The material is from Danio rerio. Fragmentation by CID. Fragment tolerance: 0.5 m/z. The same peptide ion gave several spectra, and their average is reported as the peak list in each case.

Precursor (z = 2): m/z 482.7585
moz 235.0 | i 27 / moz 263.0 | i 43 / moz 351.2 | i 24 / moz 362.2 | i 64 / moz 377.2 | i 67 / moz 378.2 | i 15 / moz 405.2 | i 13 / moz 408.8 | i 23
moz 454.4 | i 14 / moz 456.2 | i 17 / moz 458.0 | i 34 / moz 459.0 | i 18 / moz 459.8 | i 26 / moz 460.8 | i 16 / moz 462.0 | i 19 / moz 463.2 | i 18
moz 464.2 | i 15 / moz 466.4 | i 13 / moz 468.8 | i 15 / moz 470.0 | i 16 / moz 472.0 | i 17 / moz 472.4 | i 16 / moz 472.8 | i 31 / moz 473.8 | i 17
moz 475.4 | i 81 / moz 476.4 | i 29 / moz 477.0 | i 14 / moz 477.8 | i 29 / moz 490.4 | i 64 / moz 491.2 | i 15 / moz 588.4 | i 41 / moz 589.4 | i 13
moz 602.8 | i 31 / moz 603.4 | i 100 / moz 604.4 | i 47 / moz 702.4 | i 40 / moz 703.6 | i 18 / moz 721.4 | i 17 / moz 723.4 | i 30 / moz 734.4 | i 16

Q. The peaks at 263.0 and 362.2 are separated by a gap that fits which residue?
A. The difference is 99.2, which corresponds to valine (V), residue mass 99.1.

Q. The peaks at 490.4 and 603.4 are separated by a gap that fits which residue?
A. Spacing 113.0 -> leucine or isoleucine (L/I), residue mass 113.1.

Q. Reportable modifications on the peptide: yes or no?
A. Negative.

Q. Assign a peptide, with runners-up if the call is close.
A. {"DFVLISDR": 0.98}

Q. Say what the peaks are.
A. b2 = 263.0 | b3 = 362.2 | y3 = 377.2 | y3+i = 378.2 | b4 = 475.4 | b4+i = 476.4 | y4 = 490.4 | y4+i = 491.2 | b5 = 588.4 | b5+i = 589.4 | y5 = 603.4 | y5+i = 604.4 | y6 = 702.4 | y6+i = 703.6

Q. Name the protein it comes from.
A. Protein Churchill (churc1, Q5U3N7), residues 37 to 44.